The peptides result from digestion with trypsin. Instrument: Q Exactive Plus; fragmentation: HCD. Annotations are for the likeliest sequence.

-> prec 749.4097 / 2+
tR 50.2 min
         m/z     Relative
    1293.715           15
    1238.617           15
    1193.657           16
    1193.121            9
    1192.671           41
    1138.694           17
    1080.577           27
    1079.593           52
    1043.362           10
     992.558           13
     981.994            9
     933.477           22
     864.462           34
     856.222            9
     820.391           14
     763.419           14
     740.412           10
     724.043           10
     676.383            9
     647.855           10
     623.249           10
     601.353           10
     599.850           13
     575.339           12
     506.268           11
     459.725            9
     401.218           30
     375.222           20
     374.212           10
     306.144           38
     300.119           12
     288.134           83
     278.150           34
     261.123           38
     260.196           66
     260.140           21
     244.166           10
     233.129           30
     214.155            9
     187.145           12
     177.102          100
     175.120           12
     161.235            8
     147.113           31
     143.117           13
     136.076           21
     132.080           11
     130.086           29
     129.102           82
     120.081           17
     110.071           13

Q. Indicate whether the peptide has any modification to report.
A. Yes, it carries carbamidomethylation on the N-terminus.

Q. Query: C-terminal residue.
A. K, lysine.

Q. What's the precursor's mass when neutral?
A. 1496.805 Da, where the mass equals 2 times (m/z − 1.00728).

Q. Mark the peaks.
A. 177.102 [a1], 288.134 [b2-H2O], 129.102 [y1-H2O], 260.196 [y2], 1079.593 [y10], 1192.671 [y11], 306.144 [b2], 864.462 [y8], 278.150 [a2], 147.113 [y1], 401.218 [b3-H2O], 130.086 [y1-NH3], 375.222 [y3], 120.081 [immonium F], 1238.617 [b11], 1293.715 [y12], 763.419 [y7], 992.558 [y9], 575.339 [y5], 506.268 [b4], 740.412 [precursor-H2O^2], 676.383 [y6]

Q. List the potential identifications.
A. (cam)-FTISKTSTTVDLK
Probability: 85%
Next best: another sequence or form (confidence 15%)